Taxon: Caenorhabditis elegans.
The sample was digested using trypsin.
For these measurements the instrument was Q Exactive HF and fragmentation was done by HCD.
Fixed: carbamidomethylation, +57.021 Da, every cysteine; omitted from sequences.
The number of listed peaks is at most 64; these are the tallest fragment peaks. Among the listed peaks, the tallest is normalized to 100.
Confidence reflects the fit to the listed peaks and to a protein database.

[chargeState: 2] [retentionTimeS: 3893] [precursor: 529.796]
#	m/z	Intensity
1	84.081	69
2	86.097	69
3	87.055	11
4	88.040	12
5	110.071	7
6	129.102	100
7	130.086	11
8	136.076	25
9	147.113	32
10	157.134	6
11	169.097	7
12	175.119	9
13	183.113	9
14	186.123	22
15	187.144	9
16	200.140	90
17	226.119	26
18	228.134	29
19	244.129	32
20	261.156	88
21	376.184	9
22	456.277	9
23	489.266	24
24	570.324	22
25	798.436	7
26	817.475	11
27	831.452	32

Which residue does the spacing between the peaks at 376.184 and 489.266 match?
A gap of 113.082 fits leucine or isoleucine (L/I), residue mass 113.084.

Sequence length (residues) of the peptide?
9 residues in total.

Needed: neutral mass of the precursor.
Mass (neutral) 1057.577 Da, computed as (m/z − 1.00728) × 2.

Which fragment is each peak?
y1 +K (147.11); y2 +N (261.16); y3 +D (376.18); y4 +I (489.27); y7 +DKV (831.45); b2 +NL (228.13); b5 +DKV (570.32); b7 +ID (798.44); y1-H2O (129.10); y1-NH3 (130.09); y2-NH3 (244.13); a1 (87.06); a2 (200.14); immonium K-NH3 (84.08); immonium L/I (86.10); immonium D (88.04)

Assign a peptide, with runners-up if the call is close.
NLDKVIDNK
Certainty: very high, 99%
Competing matches: none in contention

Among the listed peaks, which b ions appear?
b2, b5 and b7.

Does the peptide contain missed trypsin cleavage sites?
1, C-terminal to K4.

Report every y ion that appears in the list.
y1, y2, y3, y4 and y7.

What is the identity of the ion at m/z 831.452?
The ion y7 gives the peak at m/z 831.452; it corresponds to the last 7 residues (DKVIDNK), charge 1+.